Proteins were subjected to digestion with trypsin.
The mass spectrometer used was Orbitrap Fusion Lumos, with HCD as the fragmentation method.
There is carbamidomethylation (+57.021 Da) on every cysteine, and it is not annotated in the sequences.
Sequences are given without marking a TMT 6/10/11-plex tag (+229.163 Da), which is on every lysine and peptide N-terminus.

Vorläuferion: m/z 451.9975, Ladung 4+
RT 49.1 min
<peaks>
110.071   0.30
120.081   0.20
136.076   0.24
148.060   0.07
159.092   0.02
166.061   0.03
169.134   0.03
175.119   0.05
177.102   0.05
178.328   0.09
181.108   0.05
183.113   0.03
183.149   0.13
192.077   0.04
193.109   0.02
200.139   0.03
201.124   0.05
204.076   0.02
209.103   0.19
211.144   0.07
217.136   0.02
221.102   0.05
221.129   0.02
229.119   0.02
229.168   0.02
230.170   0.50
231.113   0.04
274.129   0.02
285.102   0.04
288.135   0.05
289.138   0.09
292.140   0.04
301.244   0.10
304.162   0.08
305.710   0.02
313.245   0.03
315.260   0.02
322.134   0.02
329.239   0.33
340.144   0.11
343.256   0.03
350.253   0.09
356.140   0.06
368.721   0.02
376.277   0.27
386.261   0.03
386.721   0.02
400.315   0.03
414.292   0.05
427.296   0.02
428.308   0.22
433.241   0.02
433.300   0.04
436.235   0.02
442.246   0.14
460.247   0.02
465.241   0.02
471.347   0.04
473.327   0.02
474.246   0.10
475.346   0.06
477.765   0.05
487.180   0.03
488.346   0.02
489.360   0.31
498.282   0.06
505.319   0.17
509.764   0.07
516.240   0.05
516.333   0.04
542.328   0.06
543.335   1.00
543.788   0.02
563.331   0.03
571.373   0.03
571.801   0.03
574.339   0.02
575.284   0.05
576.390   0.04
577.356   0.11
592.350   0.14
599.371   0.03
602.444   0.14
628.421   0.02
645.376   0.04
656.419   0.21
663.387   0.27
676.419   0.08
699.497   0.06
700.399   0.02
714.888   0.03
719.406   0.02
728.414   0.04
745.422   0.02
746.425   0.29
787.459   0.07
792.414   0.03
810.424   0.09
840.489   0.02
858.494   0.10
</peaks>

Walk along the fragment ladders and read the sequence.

The precursor is at m/z 451.9975, its charge is 4+, and its neutral mass is 1803.961 Da.

y series, C-terminal end first, starting from the mass of water plus a proton (19.018):
y1 148.060: +129.042 = E
y2 505.319: +357.259 = K(+229.16)
y3 592.350: +87.031 = S
y4 663.387: +71.037 = A
y5 810.424: +147.037 = M(+15.99)
Mass difference, last y ion to MH+: 994.54 = an unassigned stretch

The b-ion series, read from the N-terminus, with a start of 1.007 (one proton):
b1 329.239: +328.232 = V with the terminal +229.16
b2 428.308: +99.069 = V
b3 543.335: +115.027 = D
b4 656.419: +113.084 = L/I
b5 787.459: +131.040 = M
b6 858.494: +71.035 = A

Given the precursor mass, the b ion at 858.494 and the y ion at 810.424 break bonds that are 137.06 apart: H

We match the spectrum to VVDLMAHM[Oxidation]ASKE, calculated mass 1803.963 Da. These steps cannot tell L from I.

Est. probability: 99%
Ion assignments: 543.335 -> b3; 230.170 -> whole tag; 329.239 -> b1; 110.071 -> imm H; 746.425 -> y5-64; 663.387 -> y4; 428.308 -> b2; 656.419 -> b4; 209.103 -> int. AH; 505.319 -> y2; 442.246 -> y6-64(2+); 592.350 -> y3; 340.144 -> int. MAH; 301.244 -> a1; 474.246 -> y6(2+); 858.494 -> b6; 810.424 -> y5; 148.060 -> y1; 509.764 -> y7(2+); 787.459 -> b5; 356.140 -> int. AHM[Oxidation]; 498.282 -> b7(2+); 201.124 -> int. DL-28; 181.108 -> int. AH-28; 575.284 -> y8(2+); 477.765 -> y7-64(2+); 645.376 -> y4-18; 516.333 -> int. ASK; 285.102 -> int. HM[Oxidation]; 571.801 -> b8(2+); 487.180 -> int. MAHM[Oxidation]; 400.315 -> a2; 792.414 -> y5-18; 465.241 -> y6-18(2+); 840.489 -> b6-18; 628.421 -> a4; 229.119 -> int. DL; 574.339 -> y3-18